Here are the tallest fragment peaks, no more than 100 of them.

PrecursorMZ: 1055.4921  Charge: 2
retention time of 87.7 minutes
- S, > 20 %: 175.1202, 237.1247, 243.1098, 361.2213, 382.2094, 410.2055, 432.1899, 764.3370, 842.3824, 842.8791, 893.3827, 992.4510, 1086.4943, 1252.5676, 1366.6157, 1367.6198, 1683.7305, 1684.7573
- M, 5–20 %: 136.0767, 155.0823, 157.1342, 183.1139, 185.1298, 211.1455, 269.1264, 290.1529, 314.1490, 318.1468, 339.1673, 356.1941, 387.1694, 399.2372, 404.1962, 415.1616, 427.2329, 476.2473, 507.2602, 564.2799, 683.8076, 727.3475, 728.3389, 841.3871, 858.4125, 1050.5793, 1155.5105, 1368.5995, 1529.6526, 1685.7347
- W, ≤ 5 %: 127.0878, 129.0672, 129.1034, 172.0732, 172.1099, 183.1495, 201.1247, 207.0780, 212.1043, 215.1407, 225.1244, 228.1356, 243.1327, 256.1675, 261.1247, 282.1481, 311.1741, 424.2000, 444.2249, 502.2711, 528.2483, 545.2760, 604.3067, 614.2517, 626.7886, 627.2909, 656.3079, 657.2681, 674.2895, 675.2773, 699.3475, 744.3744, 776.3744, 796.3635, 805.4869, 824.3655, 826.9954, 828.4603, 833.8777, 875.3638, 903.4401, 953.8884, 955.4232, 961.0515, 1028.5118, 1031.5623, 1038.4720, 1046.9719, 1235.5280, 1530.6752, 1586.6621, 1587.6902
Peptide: LAAGNPGYNPYVEC[Carbamidomethyl]QDSVR - 99%
Elemental formula: C90H136N26O31S | Monoisotopic mass: 2108.9586 Da | Mass error: +5.3 ppm | Intensity explained: 69% | Bonds covered: 14 of 18 | Protein match: Lipolysis-stimulated lipoprotein receptor (LSR, Q86X29) | Observed mass: 2108.970 Da | Residues whose order the peaks leave open: L1-A2, G4-N5, P6-G7, S17-V18
Peak labels:
internal PG-CO	127.09
internal AG	129.07
imm(Y)	136.08
internal PG	155.08
a2	157.13
internal GN	172.07
y1	175.12
b2	185.13
internal NP	212.10
internal AGN	243.11
b3	256.17
internal PY	261.12
internal GNP	269.13
internal AAGN	314.15
internal PGY	318.15
y3	361.22
a5	399.24
b5-NH3	410.21
b5	427.23
internal NPGY	432.19
y4	476.25
b6-NH3	507.26
b7-NH3	564.28
y5	604.31
y10^2+	626.79
y10^2+ isotope	627.29
y11^2+	683.81
b8-NH3	727.35
b8	744.37
y6	764.34
y14-NH3^2+	833.88
b9-NH3	841.39
y14^2+	842.38
y14^2+ isotope	842.88
b9	858.41
y7-H2O	875.36
y7	893.38
y8	992.45
precursor-NH3^2+	1046.97
y9	1155.51
y10-NH3	1235.53
y10	1252.57
y11	1366.62
y11 isotope	1367.62
y12	1529.65
y14	1683.73

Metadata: Taxon: Homo sapiens. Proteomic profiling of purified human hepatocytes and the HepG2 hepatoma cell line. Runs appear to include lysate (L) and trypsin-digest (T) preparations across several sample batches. MS/MS fragmentation: HCD.